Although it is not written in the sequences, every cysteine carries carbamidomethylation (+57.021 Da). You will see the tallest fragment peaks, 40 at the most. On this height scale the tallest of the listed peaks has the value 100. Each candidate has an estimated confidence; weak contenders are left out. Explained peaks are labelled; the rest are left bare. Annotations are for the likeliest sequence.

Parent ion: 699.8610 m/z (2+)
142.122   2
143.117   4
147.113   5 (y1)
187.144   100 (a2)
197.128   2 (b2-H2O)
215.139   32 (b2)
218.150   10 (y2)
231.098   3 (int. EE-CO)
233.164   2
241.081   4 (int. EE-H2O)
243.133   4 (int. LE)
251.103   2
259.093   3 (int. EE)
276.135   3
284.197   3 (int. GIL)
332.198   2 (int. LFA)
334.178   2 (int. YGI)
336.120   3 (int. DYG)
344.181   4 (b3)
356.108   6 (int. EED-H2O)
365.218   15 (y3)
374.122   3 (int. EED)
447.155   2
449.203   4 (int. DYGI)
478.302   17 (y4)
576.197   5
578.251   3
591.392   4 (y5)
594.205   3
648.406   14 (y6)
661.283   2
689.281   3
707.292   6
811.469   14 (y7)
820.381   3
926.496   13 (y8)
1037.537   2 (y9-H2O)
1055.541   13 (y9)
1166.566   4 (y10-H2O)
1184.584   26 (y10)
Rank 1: TLEEDYGILFAK
Confidence: 99%
Close rivals: -
Mods: none; Chemical formula: C65H99N13O21; Bond coverage: 10 of 11; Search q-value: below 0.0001; Observed mass: 1397.707 Da

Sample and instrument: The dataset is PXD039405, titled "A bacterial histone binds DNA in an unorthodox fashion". Enzyme used for proteolysis: trypsin. Precursor fragmentation: HCD.